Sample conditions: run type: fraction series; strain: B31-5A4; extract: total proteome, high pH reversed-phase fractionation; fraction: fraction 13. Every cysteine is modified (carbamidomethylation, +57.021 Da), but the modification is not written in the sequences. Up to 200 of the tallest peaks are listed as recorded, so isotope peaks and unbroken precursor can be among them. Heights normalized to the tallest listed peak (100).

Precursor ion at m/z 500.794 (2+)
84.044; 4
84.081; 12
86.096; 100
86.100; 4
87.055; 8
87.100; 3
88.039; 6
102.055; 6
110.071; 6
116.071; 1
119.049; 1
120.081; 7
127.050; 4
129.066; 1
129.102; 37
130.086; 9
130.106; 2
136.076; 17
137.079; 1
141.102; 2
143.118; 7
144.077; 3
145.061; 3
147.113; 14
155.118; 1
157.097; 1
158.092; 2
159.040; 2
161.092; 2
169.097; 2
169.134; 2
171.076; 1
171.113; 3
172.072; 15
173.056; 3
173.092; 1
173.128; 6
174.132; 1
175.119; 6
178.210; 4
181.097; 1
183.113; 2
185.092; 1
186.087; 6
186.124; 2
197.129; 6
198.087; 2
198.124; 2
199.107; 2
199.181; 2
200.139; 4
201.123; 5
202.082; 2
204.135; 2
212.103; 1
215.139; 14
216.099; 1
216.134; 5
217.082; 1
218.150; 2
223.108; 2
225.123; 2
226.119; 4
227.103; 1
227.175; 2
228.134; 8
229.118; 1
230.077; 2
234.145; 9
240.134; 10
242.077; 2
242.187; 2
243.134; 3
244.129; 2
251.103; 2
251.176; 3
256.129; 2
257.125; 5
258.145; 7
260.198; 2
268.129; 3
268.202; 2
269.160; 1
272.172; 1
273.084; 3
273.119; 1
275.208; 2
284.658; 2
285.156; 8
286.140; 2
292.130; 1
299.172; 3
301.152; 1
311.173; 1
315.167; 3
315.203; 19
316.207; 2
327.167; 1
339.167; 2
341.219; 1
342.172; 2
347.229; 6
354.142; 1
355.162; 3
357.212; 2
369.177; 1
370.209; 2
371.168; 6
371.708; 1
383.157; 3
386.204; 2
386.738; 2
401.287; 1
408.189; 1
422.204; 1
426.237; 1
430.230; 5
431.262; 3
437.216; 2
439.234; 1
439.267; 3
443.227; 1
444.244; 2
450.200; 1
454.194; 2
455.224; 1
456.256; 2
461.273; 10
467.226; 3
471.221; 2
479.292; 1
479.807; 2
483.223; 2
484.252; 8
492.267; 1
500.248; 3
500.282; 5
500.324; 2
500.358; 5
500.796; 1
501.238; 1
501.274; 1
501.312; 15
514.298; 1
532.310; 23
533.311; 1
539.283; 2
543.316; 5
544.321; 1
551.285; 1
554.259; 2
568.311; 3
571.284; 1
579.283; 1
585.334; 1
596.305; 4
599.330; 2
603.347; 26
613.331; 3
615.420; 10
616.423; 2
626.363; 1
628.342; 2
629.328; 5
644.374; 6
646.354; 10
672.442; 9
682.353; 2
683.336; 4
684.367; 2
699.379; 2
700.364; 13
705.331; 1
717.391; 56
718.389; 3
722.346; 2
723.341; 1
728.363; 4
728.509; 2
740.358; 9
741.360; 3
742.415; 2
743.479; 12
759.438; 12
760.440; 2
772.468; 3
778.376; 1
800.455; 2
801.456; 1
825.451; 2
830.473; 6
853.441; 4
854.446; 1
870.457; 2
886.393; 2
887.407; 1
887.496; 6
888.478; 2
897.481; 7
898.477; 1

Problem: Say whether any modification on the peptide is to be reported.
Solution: Yes. The peptide carries the following: deamidation on N5 and deamidation on N6.

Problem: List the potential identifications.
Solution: LGIAN(+0.98)N(+0.98)LKR 99%

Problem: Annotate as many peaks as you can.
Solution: K-NH3 immonium at 84.081 | L/I immonium at 86.096 | L/I immonium 13C at 87.100 | a2 at 143.118 | y1-NH3 at 158.092 | b2 at 171.113 | y1 at 175.119 | y5-NH3 2+ at 315.167 | internal N(+0.98)LK at 357.212 | p 2+ at 500.796 | y4-NH3 at 514.298 | y5-NH3 at 629.328 | y5 at 646.354 | y6-NH3 at 700.364 | y6 at 717.391 | y6 13C at 718.389 | y7 at 830.473 | y8 at 887.496

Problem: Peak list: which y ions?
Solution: y1, y5, y6, y7 and y8.